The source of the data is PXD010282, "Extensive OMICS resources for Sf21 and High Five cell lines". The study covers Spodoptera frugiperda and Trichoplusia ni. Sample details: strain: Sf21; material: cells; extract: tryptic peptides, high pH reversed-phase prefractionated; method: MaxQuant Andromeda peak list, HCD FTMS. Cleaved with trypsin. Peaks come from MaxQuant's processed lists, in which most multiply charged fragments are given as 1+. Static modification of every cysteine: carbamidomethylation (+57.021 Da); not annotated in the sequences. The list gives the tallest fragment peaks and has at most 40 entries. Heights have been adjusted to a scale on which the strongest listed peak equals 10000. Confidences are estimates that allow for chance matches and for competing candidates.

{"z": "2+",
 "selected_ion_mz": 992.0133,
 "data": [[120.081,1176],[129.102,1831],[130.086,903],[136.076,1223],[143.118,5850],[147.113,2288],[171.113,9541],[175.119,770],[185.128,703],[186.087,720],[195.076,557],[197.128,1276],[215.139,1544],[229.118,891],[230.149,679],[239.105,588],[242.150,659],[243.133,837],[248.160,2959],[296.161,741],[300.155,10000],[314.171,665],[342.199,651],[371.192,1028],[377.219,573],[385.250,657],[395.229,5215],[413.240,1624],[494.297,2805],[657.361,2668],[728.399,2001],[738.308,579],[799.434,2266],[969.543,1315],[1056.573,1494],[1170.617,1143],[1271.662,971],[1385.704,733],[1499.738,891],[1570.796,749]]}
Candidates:
1. AVEIANNTNSGLAAYVFTK [99%]
Mods: none | Elemental formula: C88H139N23O29 | Theoretical neutral mass: 1982.0109 Da | Intensity explained: 93% | Backbone bonds with an ion: 16 of 18 | Precursor neutral mass: 1982.012 Da | Residues whose order the peaks leave open: A1-V2, G11-L12
Peak identities: {"b3": 300.155, "b2": 171.113, "a2": 143.118, "y3": 395.229, "y2": 248.160, "y4": 494.297, "y5": 657.361, "y1": 147.113, "y7": 799.434, "y6": 728.399, "y1-18": 129.102, "b4": 413.240, "EI-28 internal": 215.139, "y10": 1056.573, "y9": 969.543, "immonium Y": 136.076, "immonium F": 120.081, "y11": 1170.617, "y12": 1271.662, "y1-17": 130.086, "VE internal": 229.118, "y14": 1499.738, "EI internal": 243.133, "y15": 1570.796, "EIA-18 internal": 296.161, "y13": 1385.704, "AN internal": 186.087, "IA internal": 185.128, "y2-18": 230.149, "EIA internal": 314.171, "GLA internal": 242.150, "VEI internal": 342.199, "y3-18": 377.219}